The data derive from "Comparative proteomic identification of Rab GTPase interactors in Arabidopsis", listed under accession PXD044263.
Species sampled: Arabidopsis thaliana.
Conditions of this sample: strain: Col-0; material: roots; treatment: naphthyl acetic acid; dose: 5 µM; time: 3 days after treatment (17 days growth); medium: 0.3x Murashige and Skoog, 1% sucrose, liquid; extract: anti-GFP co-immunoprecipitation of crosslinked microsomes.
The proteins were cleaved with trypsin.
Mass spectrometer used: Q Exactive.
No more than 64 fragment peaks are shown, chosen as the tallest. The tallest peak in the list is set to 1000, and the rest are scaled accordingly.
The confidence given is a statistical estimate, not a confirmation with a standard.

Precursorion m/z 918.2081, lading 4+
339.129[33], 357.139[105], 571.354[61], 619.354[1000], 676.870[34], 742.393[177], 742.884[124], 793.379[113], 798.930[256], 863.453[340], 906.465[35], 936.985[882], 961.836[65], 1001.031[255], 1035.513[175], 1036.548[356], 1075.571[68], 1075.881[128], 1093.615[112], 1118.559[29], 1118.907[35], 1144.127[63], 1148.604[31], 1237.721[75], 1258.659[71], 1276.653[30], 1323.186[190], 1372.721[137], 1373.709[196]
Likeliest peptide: ESTGAGANTHVETETLAKFELMDGAPVRGESIPVR [90%]
Error: -1.9 ppm
Backbone bonds with an ion: 12 of 34
Taxon: Arabidopsis thaliana
Order not shown by the fragments: E1-H10, T13-L16, G24-E30, S31-R35
Peak labels:
b4-H2O: 357.139
y5: 571.354
y12^2: 619.354
y13^2: 676.870
y14^2: 742.393
y15^2: 798.930
y16^2: 863.453
y17^2: 936.985
y18^2: 1001.031
y19^2: 1036.548
y23^2: 1258.659
y24^2: 1323.186
y25^2: 1372.721